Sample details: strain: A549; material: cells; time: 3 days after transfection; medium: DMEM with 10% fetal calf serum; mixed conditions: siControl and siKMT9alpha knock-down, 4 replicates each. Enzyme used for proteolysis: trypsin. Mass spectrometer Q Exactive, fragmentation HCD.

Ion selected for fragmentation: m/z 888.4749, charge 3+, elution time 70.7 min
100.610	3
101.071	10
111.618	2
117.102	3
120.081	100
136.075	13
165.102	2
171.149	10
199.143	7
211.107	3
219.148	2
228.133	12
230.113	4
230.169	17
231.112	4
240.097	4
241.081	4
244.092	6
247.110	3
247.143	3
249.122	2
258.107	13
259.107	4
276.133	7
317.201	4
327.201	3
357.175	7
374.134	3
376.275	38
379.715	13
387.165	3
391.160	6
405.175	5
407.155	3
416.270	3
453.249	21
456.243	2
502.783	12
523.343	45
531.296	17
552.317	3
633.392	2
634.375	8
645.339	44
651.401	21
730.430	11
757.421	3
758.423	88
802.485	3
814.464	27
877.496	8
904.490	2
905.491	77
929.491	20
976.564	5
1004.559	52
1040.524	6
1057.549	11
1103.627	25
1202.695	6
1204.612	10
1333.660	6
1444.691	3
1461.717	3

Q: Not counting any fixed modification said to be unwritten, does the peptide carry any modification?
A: Yes, modified as follows: a TMT 6/10/11-plex tag on the N-terminus and a TMT 6/10/11-plex tag on K18.

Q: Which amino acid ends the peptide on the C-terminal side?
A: That is lysine (K).

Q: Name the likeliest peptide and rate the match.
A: [+229.1629]-SVDNLFVVVQEFQDYQFK[+229.1629] [0.99]

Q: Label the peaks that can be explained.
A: 120.08 is F immonium, 758.42 is b(5)+, 905.49 is b(6)+, 1004.56 is b(7)+, 523.34 is y(2)+, 645.34 is b(4)+, 376.28 is y(1)+, 814.46 is y(4)+, 1103.63 is b(8)+, 651.40 is y(3)+, 929.49 is y(5)+, 531.30 is b(3)+, 230.17 is tag ion, 258.11 is internal QE, 136.08 is Y immonium, 228.13 is internal NL, 730.43 is a(5)+, 1057.55 is y(6)+, 101.07 is Q immonium, 1204.61 is y(7)+, 171.15 is internal VV-CO, 877.50 is a(6)+, 634.38 is y(3)-NH3+, 199.14 is internal VV, 357.18 is internal VQE, 276.13 is internal FQ, 1202.70 is b(9)+, 1333.66 is y(8)+, 1040.52 is y(6)-NH3+, 244.09 is internal QD, 391.16 is internal FQD, 976.56 is a(7)+, 405.18 is internal QEF, 240.10 is internal QE-H2O, 317.20 is b(1)+, 230.11 is internal QE-CO, 1444.69 is y(9)-NH3+, 327.20 is internal VVQ, 387.17 is internal QEF-H2O, 247.14 is internal FV, 416.27 is b(2)+, 1461.72 is y(9)+, 407.16 is internal QDY, 219.15 is internal FV-CO, 456.24 is y(5)-H2O++, 633.39 is y(3)-H2O+

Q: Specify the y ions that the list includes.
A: y1, y2, y3, y4, y5, y6, y7, y8 and y9.

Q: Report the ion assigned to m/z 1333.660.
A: m/z 1333.660 is labelled y(8)+, which refers to the last 8 residues (EFQDYQFK), charge 1+.

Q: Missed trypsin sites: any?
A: No missed cleavages.